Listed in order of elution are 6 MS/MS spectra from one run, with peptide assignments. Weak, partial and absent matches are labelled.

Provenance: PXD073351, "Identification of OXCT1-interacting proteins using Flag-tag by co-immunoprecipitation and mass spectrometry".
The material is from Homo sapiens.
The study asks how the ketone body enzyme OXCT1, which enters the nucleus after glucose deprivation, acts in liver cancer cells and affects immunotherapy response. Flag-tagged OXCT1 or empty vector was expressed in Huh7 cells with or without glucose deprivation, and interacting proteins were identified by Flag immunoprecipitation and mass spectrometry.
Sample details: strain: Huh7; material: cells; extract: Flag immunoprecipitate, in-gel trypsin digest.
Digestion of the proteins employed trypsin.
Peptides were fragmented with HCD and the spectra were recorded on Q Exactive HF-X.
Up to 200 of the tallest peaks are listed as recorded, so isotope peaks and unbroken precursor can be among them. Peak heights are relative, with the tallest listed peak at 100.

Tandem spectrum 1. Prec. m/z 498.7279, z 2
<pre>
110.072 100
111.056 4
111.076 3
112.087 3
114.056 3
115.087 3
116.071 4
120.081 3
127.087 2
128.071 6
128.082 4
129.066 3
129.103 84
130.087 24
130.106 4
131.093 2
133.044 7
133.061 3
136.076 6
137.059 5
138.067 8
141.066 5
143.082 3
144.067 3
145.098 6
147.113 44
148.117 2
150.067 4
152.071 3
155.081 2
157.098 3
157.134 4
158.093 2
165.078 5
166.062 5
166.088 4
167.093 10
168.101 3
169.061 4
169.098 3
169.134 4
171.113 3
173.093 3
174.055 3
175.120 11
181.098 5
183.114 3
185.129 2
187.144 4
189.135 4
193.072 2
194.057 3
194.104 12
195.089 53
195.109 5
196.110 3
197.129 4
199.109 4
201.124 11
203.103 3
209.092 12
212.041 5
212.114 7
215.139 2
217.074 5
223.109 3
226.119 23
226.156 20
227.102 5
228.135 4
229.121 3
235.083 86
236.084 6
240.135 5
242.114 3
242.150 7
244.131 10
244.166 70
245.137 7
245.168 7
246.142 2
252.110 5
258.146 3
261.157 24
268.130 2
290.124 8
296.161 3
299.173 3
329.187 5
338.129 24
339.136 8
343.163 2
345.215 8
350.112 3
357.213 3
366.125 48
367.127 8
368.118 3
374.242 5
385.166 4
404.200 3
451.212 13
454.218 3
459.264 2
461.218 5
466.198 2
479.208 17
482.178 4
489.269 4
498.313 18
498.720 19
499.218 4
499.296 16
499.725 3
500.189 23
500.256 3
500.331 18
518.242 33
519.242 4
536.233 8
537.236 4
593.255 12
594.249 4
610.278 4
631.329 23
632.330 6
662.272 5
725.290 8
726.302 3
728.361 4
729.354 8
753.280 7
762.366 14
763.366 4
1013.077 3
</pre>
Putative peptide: HN[Ammonia-loss]MLGGC[Carbamidomethyl]PK (prob. 75%); alternatively anything else (prob. 25%)
Peak labels: 147.113: y1 | 244.166: y2 | 404.200: y3 | 461.218: y4 | 518.242: y5 | 631.329: y6 | 762.366: y7 | 235.083: b2 | 366.125: b3 | 479.208: b4 | 536.233: b5 | 593.255: b6 | 753.280: b7 | 129.103: y1-H2O | 130.087: y1-NH3 | 226.156: y2-H2O | 217.074: b2-H2O | 338.129: a3 | 451.212: a4 | 725.290: a7 | 171.113: internal-LG | 228.135: internal-LGG | 110.072: imm. H | 133.044: imm. C(cam) | 111.076: imm. H isotope | 130.106: y1-H2O isotope | 148.117: y1 isotope | 236.084: b2 isotope | 245.168: y2 isotope | 367.127: b3 isotope | 519.242: y5 isotope | 537.236: b5 isotope | 632.330: y6 isotope | 763.366: y7 isotope

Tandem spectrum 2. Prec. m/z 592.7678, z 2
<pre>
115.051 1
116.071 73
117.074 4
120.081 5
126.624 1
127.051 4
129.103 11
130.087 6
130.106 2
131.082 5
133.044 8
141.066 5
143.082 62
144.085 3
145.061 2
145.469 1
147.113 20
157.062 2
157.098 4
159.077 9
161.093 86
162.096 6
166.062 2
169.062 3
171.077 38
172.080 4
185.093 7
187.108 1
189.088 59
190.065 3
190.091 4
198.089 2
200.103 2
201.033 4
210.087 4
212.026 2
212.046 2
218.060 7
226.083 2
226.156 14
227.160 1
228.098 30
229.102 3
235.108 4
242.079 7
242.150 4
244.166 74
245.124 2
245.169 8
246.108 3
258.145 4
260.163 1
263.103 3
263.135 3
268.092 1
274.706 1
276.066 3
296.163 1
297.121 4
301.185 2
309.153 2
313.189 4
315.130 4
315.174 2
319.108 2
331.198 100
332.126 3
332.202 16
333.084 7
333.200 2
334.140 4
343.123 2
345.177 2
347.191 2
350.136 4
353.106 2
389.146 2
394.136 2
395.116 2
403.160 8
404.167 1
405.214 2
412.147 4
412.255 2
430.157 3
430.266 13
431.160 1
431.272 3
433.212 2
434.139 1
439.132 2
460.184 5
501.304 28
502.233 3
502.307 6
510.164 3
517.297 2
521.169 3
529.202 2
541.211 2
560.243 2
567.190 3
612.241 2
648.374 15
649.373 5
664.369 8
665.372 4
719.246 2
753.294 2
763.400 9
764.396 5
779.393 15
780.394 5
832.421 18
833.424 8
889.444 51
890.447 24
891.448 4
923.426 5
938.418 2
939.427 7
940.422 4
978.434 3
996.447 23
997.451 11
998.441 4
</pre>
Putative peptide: unidentified

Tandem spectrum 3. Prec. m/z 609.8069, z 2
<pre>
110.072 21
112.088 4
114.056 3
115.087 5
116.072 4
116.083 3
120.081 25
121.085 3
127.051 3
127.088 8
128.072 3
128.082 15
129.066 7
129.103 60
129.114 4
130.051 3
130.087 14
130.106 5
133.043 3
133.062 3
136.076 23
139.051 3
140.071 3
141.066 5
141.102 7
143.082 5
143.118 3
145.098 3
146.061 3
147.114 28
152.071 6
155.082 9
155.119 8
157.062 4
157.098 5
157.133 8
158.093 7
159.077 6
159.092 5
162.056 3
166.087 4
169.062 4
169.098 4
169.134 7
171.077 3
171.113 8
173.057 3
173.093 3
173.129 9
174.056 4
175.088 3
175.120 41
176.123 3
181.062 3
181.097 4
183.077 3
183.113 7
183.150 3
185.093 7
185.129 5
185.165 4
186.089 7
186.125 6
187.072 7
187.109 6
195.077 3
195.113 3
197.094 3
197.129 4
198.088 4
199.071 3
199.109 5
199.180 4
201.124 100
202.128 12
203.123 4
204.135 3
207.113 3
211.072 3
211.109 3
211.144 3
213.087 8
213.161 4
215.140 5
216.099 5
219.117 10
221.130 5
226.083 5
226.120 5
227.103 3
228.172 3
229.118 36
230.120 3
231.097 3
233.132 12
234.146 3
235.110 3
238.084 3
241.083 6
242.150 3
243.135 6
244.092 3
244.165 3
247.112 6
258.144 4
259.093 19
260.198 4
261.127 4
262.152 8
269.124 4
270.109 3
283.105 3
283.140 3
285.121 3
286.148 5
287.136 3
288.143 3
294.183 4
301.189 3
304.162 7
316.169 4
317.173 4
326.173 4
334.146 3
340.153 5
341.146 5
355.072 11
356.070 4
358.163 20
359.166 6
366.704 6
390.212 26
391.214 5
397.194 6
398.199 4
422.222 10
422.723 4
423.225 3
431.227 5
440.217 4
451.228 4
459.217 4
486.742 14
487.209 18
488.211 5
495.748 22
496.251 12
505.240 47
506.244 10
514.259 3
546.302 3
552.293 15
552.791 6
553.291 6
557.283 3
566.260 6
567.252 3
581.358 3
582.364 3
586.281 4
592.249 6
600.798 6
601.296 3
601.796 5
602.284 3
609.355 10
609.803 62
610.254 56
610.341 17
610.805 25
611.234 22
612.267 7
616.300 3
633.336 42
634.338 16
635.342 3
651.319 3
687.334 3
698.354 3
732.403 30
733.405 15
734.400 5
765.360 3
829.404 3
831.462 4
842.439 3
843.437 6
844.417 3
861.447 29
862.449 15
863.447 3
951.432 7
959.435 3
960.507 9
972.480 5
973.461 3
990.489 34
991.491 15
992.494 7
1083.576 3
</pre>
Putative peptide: DIEEVKDQSR (prob. 99%)
Peak labels: 175.120: y1 | 262.152: y2 | 390.212: y3 | 505.240: y4 | 633.336: y5 | 732.403: y6 | 366.704: y6²⁺ | 861.447: y7 | 431.227: y7²⁺ | 990.489: y8 | 495.748: y8²⁺ | 552.293: y9²⁺ | 229.118: b2 | 358.163: b3 | 487.209: b4 | 586.281: b5 | 829.404: b7 | 158.093: y1-NH3 | 843.437: y7-H2O | 844.417: y7-NH3 | 422.222: y7-H2O²⁺ | 972.480: y8-H2O | 973.461: y8-NH3 | 486.742: y8-H2O²⁺ | 211.109: b2-H2O | 340.153: b3-H2O | 201.124: a2 | 600.798: precursor-H2O²⁺ | 609.803: precursor²⁺ | 198.088: internal-QS-H2O | 215.140: internal-IE-CO | 216.099: internal-QS | 228.172: internal-VK | 231.097: internal-EE-CO | 241.083: internal-EE-H2O | 243.135: internal-IE | 244.092: internal-DQ | 259.093: internal-EE | 112.088: imm. R-NH3 | 129.114: imm. R | 176.123: y1 isotope | 202.128: a2 isotope | 230.120: b2 isotope | 359.166: b3 isotope | 391.214: y3 isotope | 422.723: y7-H2O²⁺ isotope | 423.225: y7-H2O²⁺ 2nd isotope | 488.211: b4 isotope | 496.251: y8²⁺ isotope | 506.244: y4 isotope | 552.791: y9²⁺ isotope | 553.291: y9²⁺ 2nd isotope | 601.296: precursor-H2O²⁺ isotope | 601.796: precursor-H2O²⁺ 2nd isotope | 634.338: y5 isotope | 635.342: y5 2nd isotope | 733.405: y6 isotope | 862.449: y7 isotope | 863.447: y7 2nd isotope | 991.491: y8 isotope | 992.494: y8 2nd isotope

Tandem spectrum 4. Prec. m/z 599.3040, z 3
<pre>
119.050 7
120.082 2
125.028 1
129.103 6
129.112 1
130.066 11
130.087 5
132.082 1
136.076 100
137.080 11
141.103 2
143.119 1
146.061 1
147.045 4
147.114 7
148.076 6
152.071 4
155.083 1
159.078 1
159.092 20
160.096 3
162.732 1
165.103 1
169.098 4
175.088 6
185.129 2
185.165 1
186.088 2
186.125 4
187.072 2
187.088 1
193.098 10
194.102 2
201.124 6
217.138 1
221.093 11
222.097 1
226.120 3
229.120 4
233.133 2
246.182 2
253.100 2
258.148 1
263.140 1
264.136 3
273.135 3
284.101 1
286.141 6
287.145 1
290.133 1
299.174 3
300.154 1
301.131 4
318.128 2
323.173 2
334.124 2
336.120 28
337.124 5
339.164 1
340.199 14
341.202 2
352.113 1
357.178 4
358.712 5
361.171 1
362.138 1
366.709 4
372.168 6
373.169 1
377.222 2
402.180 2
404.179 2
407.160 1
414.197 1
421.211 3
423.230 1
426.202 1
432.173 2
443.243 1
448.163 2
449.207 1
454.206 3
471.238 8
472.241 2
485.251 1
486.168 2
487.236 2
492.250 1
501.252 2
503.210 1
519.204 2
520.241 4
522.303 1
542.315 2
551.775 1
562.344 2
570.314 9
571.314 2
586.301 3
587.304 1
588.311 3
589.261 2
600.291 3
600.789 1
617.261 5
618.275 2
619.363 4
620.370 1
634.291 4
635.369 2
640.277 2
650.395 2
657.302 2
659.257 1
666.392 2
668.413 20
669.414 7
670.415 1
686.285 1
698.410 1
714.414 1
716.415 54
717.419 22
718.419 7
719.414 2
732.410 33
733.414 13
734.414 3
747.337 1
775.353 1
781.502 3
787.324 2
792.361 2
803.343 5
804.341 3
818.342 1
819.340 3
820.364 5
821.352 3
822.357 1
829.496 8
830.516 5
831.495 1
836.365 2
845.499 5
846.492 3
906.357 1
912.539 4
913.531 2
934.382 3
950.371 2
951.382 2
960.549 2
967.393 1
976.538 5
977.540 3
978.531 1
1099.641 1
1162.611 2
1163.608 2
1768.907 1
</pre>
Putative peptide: YGDLANWMIP[Oxidation]GK[Carbamidomethyl]MVK (prob. 45%); alternatively YGDLANWM[Oxidation]IPGK[Carbamidomethyl]MVK (prob. 25%); alternatively anything else (prob. 30%)
These differ only in where the modification sits.
Peak labels (first sequence): 147.114: y1 | 246.182: y2 | 377.222: y3 | 562.344: y4 | 619.363: y5 | 732.410: y6 | 366.709: y6²⁺ | 845.499: y7 | 976.538: y8 | 1162.611: y9 | 221.093: b2 | 336.120: b3 | 449.207: b4 | 520.241: b5 | 634.291: b6 | 820.364: b7 | 129.103: y1-H2O | 130.087: y1-NH3 | 617.261: b6-NH3 | 803.343: b7-NH3 | 934.382: b8-NH3 | 193.098: a2 | 421.211: a4 | 492.250: a5 | 185.129: internal-LA | 186.088: internal-AN | 201.124: internal-DL-CO | 229.120: internal-DL | 273.135: internal-NW-CO | 286.141: internal-GDL | 290.133: internal-WM-CO | 299.174: internal-LAN | 300.154: internal-DLA | 301.131: internal-NW | 318.128: internal-WM | 357.178: internal-GDLA | 372.168: internal-ANW | 414.197: internal-DLAN | 432.173: internal-NWM | 485.251: internal-LANW | 487.236: internal-P[Oxidation]GK[Carbamidomethyl]M | 503.210: internal-ANWM | 586.301: internal-P[Oxidation]GK[Carbamidomethyl]MV | 136.076: imm. Y | 159.092: imm. W | 137.080: imm. Y isotope | 160.096: imm. W isotope | 194.102: a2 isotope | 222.097: b2 isotope | 287.145: internal-GDL isotope | 337.124: b3 isotope | 373.169: internal-ANW isotope | 587.304: internal-P[Oxidation]GK[Carbamidomethyl]MV isotope | 620.370: y5 isotope | 733.414: y6 isotope | 734.414: y6 2nd isotope | 804.341: b7-NH3 isotope | 977.540: y8 isotope | 1163.608: y9 isotope

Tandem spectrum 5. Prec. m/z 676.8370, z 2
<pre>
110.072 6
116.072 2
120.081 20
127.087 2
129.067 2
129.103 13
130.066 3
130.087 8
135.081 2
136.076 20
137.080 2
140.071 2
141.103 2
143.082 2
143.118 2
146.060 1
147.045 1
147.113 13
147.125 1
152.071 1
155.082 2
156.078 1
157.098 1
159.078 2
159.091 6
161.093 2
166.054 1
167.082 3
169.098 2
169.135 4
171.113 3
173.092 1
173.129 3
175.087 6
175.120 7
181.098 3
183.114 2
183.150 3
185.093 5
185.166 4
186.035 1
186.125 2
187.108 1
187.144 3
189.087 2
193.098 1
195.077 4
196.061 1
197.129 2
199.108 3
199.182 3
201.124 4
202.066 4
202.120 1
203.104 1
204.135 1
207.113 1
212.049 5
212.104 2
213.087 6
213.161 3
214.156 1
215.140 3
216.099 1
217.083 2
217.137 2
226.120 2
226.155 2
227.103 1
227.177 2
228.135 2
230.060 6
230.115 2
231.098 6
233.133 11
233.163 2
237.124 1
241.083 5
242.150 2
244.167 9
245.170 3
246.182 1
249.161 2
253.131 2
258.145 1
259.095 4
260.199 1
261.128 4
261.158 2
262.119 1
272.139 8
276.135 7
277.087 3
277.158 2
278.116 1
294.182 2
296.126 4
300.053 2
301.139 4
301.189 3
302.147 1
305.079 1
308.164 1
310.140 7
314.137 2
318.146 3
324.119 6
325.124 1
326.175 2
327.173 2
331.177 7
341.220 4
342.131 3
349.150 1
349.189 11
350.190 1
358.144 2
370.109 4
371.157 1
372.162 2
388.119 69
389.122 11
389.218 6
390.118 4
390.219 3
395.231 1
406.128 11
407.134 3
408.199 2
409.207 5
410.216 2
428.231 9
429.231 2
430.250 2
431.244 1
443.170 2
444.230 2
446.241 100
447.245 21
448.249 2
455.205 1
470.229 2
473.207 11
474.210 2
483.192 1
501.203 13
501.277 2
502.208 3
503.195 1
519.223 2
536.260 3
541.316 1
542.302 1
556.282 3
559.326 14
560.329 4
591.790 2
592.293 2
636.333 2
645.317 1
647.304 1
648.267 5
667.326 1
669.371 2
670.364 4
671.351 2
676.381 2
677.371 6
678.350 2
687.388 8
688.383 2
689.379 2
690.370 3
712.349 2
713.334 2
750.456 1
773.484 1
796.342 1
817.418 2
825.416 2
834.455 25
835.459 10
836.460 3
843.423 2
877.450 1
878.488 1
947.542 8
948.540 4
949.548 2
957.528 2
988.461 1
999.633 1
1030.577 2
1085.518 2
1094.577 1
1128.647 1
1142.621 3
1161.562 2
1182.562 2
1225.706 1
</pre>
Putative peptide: EEM[Oxidation]IFQIPW[Oxidation]K (prob. 75%); alternatively anything else (prob. 25%)
Peak labels: 147.113: y1 | 349.189: y2 | 446.241: y3 | 559.326: y4 | 687.388: y5 | 834.455: y6 | 947.542: y7 | 1094.577: y8 | 259.095: b2 | 406.128: b3 | 129.103: y1-H2O | 130.087: y1-NH3 | 331.177: y2-H2O | 428.231: y3-H2O | 541.316: y4-H2O | 542.302: y4-NH3 | 670.364: y5-NH3 | 1030.577: y8-CH4SO | 241.083: b2-H2O | 342.131: b3-CH4SO | 388.119: b3-H2O | 501.203: b4-H2O | 648.267: b5-H2O | 231.098: a2 | 214.156: internal-QI-CO | 233.133: internal-M[Oxidation]I-CO | 242.150: internal-QI | 261.128: internal-M[Oxidation]I | 276.135: internal-FQ | 277.087: internal-EM[Oxidation] | 389.218: internal-IFQ | 408.199: internal-M[Oxidation]IF | 536.260: internal-M[Oxidation]IFQ | 120.081: imm. F | 159.091: imm. W | 350.190: y2 isotope | 389.122: b3-H2O isotope | 390.219: internal-IFQ isotope | 407.134: b3 isotope | 429.231: y3-H2O isotope | 447.245: y3 isotope | 448.249: y3 2nd isotope | 502.208: b4-H2O isotope | 560.329: y4 isotope | 835.459: y6 isotope | 836.460: y6 2nd isotope | 948.540: y7 isotope | 949.548: y7 2nd isotope

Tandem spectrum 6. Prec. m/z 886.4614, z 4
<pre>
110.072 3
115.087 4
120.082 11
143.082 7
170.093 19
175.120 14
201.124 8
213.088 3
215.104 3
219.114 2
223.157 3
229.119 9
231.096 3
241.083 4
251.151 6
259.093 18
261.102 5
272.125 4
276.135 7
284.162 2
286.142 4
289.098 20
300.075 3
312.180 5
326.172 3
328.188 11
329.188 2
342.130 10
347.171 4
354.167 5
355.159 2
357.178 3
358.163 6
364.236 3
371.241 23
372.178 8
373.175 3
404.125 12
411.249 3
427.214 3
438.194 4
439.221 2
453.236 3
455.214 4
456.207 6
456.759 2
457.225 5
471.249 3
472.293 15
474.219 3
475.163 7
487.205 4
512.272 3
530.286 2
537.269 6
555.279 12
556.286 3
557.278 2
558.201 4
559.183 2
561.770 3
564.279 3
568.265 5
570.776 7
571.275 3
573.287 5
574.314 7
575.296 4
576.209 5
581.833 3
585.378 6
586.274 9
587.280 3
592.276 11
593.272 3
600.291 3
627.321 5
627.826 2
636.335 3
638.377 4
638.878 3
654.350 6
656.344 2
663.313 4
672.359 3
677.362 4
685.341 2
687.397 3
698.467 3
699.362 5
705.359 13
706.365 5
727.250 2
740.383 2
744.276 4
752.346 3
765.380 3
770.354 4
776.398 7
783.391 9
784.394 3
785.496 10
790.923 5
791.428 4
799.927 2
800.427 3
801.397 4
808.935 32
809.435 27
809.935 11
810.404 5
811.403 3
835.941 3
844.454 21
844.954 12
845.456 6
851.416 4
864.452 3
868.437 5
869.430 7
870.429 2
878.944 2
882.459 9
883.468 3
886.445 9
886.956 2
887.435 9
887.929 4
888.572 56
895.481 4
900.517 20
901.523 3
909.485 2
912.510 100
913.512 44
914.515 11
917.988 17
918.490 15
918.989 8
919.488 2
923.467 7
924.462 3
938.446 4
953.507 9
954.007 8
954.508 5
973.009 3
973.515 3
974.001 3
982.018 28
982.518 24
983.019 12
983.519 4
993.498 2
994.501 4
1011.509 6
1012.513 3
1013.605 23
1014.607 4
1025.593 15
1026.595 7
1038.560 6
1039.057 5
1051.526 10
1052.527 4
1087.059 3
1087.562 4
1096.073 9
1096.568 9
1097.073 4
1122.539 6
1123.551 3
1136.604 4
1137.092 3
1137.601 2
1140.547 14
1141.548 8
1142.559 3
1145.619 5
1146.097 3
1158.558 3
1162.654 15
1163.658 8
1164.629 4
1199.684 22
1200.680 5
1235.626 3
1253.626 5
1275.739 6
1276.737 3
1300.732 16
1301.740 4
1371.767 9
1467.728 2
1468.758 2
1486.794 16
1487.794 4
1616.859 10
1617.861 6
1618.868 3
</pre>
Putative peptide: no peptide assigned